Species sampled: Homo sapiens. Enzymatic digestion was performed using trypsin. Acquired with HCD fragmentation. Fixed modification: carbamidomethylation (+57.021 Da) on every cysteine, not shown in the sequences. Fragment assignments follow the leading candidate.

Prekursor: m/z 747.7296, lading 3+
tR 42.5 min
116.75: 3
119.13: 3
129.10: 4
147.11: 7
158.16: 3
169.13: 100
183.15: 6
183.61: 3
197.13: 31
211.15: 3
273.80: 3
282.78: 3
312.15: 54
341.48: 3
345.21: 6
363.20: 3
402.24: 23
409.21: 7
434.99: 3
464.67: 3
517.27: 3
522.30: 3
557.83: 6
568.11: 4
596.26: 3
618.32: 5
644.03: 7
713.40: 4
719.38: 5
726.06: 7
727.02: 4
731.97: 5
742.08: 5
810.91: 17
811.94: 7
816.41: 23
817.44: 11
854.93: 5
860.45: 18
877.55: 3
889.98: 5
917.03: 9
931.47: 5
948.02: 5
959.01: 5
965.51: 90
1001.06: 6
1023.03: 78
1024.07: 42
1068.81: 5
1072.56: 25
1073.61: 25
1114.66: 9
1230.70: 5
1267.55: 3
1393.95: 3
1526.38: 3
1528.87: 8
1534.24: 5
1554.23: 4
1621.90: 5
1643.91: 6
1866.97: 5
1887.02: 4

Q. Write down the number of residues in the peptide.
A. Residues: 21.

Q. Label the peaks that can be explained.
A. 129.10 (y1-H2O), 147.11 (y1), 169.13 (a2), 183.15 (internal-PI-CO), 197.13 (b2), 211.15 (internal-PI), 312.15 (b3), 345.21 (y3), 402.24 (y4), 409.21 (b4), 517.27 (y5), 522.30 (b5), 618.32 (y6), 713.40 (b13²⁺), 810.91 (y15²⁺), 816.41 (y8), 860.45 (y16²⁺), 965.51 (y18²⁺), 1023.03 (y19²⁺), 1072.56 (y20²⁺)

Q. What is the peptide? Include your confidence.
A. PVDPIVGYRITVDPTTDGPTK [secure]

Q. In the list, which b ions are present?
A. b2, b3, b4, b5 and b13.